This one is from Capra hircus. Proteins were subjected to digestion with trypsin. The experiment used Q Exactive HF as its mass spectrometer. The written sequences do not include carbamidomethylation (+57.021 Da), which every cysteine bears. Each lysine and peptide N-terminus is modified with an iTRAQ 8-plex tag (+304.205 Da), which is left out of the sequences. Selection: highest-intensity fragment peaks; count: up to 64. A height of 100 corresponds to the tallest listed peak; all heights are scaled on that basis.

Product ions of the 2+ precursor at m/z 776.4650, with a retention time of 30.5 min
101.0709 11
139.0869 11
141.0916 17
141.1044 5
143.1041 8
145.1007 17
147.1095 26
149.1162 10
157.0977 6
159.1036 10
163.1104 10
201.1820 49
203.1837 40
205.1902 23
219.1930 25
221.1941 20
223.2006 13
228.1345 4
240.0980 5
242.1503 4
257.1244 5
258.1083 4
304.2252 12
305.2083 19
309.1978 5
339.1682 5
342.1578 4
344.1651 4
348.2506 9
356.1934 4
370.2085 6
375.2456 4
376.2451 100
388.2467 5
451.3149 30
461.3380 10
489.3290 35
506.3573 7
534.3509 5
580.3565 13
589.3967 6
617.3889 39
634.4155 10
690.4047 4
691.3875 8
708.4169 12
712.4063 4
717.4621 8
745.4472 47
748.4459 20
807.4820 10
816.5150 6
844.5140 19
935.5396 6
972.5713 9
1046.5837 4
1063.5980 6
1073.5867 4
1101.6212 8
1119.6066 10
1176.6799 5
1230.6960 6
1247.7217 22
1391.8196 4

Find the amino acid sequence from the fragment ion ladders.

The precursor, m/z 776.4650 with charge state 2+, has neutral mass 1550.915 Da.

y-ion series, C-terminus onward, starting at 19.018 (water plus a proton):
y1 451.3149: +432.2971 = K(+304.21)
y2 580.3565: +129.0416 = E
y3 708.4169: +128.0604 = Q
y4 807.4820: +99.0651 = V
y5 935.5396: +128.0576 = Q
y6 1063.5980: +128.0584 = Q
y7 1176.6799: +113.0819 = L/I
Gap between the last y ion and the whole peptide (MH+): 375.24 = A with the terminal +304.21

In the b series, reading runs from the N-terminus and begins at a proton (1.007):
b1 376.2451: +375.2378 = A with the terminal +304.21
b2 489.3290: +113.0839 = L/I
b3 617.3889: +128.0599 = Q
b4 745.4472: +128.0583 = Q
b5 844.5140: +99.0668 = V
b6 972.5713: +128.0573 = Q
b7 1101.6212: +129.0499 = E
From the last b ion up to MH+ less water: 432.29 = K(+304.21)

Match = ALQQVQEK, mass (calc.) = 1550.924 Da. These steps cannot tell L from I.

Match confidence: 0.99
Identified fragments:
451.3149: y1+
580.3565: y2+
708.4169: y3+
807.4820: y4+
935.5396: y5+
1063.5980: y6+
1176.6799: y7+
376.2451: b1+
489.3290: b2+
617.3889: b3+
745.4472: b4+
844.5140: b5+
972.5713: b6+
1101.6212: b7+
690.4047: y3-H2O+
691.3875: y3-NH3+
348.2506: a1+
461.3380: a2+
589.3967: a3+
816.5150: a5+
228.1345: internal QV
240.0980: internal QE-H2O
242.1503: internal LQ
257.1244: internal QQ
258.1083: internal QE
356.1934: internal QQV
370.2085: internal LQQ
101.0709: imm Q
305.2083: whole tag